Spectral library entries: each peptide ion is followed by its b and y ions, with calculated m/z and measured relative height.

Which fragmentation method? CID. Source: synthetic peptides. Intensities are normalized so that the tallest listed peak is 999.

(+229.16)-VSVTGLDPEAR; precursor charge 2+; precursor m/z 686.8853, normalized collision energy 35
246.156	190	y2
329.239	40	b1
416.271	30	b2
472.251	859	y4
515.339	40	b3
616.387	30	b4
673.408	20	b5
757.384	10	y7
786.492	40	b6
858.432	30	y8
901.519	999	b7
957.500	10	y9
1044.532	50	y10
1127.615	60	b9

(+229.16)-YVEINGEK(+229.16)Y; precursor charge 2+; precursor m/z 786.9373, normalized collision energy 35
393.234	300	b1
492.302	230	b2
539.339	300	y2
621.345	539	b3
668.382	140	y3
696.400	999	b8 2+
725.403	350	y4
734.429	250	b4
839.446	260	y5
848.472	200	b5
905.493	60	b6
952.530	370	y6
1034.536	280	b7
1081.573	370	y7
1180.641	380	y8

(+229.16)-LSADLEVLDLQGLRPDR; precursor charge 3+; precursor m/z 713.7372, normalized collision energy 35
272.154	20	y4 2+
328.696	20	y5 2+
343.254	70	b1
387.199	100	y3
430.286	40	b2
477.778	689	y8 2+
501.323	40	b3
535.291	30	y9 2+
591.833	10	y10 2+
616.350	270	b4
641.367	150	y11 2+
656.384	20	y5
705.889	30	y12 2+
729.434	70	b5
762.431	410	y13 2+
819.944	40	y14 2+
841.464	10	y7
855.463	40	y15 2+
858.477	240	b6
877.006	220	b14 2+
898.979	180	y16 2+
925.533	10	b15 2+
954.548	40	y8
957.545	120	b7
983.046	999	b16 2+
1070.630	40	b8
1185.656	280	b9
1298.740	10	b10

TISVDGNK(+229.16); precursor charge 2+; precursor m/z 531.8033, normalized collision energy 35
215.139	230	b2
302.171	160	b3
331.687	80	y4 2+
376.276	460	y1
381.221	90	y5 2+
401.239	70	b4
424.737	999	y6 2+
481.279	40	y7 2+
490.319	160	y2
516.266	310	b5
547.340	370	y3
573.288	20	b6
662.367	679	y4
687.331	90	b7
761.435	170	y5
848.468	649	y6

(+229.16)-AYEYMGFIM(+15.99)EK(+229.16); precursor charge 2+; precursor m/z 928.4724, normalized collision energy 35
301.207	154	b1
376.276	730	y1
456.757	58	y5 2+
464.271	231	b2
485.267	58	y6 2+
505.318	231	y2
550.788	307	y7 2+
593.313	653	b3
632.319	38	y8 2+
652.354	192	y3
696.841	19	y9 2+
756.377	519	b4
765.438	384	y4
778.372	19	y10 2+
887.417	999	b5
912.506	154	y5
944.439	154	b6
969.528	403	y6
1091.507	269	b7
1100.568	576	y7
1204.591	365	b8
1263.631	365	y8
1351.626	96	b9
1392.674	192	y9
1480.669	384	b10
1555.737	173	y10

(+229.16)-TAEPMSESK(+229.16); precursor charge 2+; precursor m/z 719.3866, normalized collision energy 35
331.218	130	b1
376.276	190	y1
402.255	110	b2
405.715	20	y5 2+
463.308	320	y2
531.298	719	b3
554.281	30	y8 2+
592.350	110	y3
628.350	50	b4
679.382	150	y4
759.391	40	b5
810.423	40	y5
846.423	80	b6
907.476	999	y6
975.465	110	b7
1036.518	100	y7
1062.497	70	b8
1107.555	150	y8

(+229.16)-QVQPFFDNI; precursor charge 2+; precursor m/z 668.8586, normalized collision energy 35
246.145	40	y2
358.229	40	b1
361.172	140	y3
457.297	180	b2
508.240	380	y4
585.356	999	b3
655.309	280	y5
682.409	40	b4
752.361	680	y6
829.477	220	b5
880.420	100	y7
976.545	320	b6
979.488	20	y8
1091.572	100	b7
1205.615	40	b8

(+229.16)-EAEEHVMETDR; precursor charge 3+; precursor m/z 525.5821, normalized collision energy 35
175.119	50	y1
359.213	10	b1
391.194	80	y3
413.201	999	b5 2+
430.250	20	b2
444.206	40	y7 2+
462.735	160	b6 2+
508.727	80	y8 2+
528.255	10	b7 2+
559.292	240	b3
592.776	80	b8 2+
608.767	10	y10 2+
643.300	10	b9 2+
651.277	599	y5
688.335	310	b4
700.814	170	b10 2+
750.345	270	y6
825.394	60	b5
924.462	10	b6

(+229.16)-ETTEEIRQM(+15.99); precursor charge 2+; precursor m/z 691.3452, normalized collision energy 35
294.112	10	y2
359.213	130	b1
450.213	30	y3
460.260	70	b2
544.793	450	b7 2+
561.308	80	b3
563.297	519	y4
608.822	330	b8 2+
819.393	999	b5
821.382	40	y6
922.430	60	y7
932.477	190	b6
1023.478	140	y8
1088.578	40	b7

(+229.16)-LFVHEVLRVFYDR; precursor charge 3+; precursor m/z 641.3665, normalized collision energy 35
343.254	60	b1
363.729	70	b4 2+
428.227	160	y6 2+
453.209	10	y3
477.784	40	b6 2+
490.323	60	b2
534.326	150	b7 2+
589.391	130	b3
598.825	50	y9 2+
600.278	60	y4
612.377	90	b8 2+
661.911	20	b9 2+
667.354	30	y10 2+
699.346	60	y5
716.888	20	y11 2+
726.450	50	b4
735.445	60	b10 2+
790.423	110	y12 2+
816.977	60	b11 2+
855.447	80	y6
874.490	999	b12 2+
954.561	10	b6
1067.645	10	b7

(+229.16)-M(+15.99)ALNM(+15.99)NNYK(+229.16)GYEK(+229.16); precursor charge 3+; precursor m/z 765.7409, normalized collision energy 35
376.276	695	y1
377.206	217	b1
448.243	87	b2
505.318	217	y2
541.834	391	y5 2+
561.327	130	b3
623.366	391	y6 2+
668.382	87	y3
675.370	174	b4
680.387	304	y7 2+
725.403	956	y4
737.409	348	y8 2+
785.910	217	b9 2+
810.926	43	y9 2+
814.420	130	b10 2+
822.405	87	b5
867.948	304	y10 2+
895.952	130	b11 2+
924.490	217	y11 2+
936.448	87	b6
960.008	999	y12 2+
1050.491	87	b7
1082.661	130	y5
1213.554	43	b8
1245.724	43	y6

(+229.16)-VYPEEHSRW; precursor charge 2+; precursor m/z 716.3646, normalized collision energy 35
329.239	699	b1
357.670	10	y5 2+
361.198	40	y2
448.230	110	y3
470.717	50	y7 2+
492.302	919	b2
536.269	170	b7 2+
552.249	60	y8 2+
585.289	909	y4
589.355	60	b3
614.320	729	b8 2+
718.397	70	b4
843.374	50	y6
847.440	769	b5
940.427	999	y7
984.499	160	b6
1071.531	110	b7
1103.490	919	y8

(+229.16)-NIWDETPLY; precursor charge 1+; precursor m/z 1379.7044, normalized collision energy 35
457.297	80	b2
622.308	30	y5
643.377	90	b3
758.403	629	b4
887.446	480	b5
988.494	999	b6
1085.547	50	b7
1198.631	509	b8

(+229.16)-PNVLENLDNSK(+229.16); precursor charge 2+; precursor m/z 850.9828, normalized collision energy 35
376.276	130	y1
441.266	200	b2
463.308	110	y2
540.334	340	b3
577.351	999	y3
653.418	310	b4
692.378	200	y4
782.461	410	b5
805.462	140	y5
896.504	190	b6
919.505	380	y6
1009.588	160	b7
1048.547	300	y7
1124.615	909	b8
1161.631	380	y8
1238.658	80	b9
1260.700	80	y9
1325.690	50	b10
1374.743	40	y10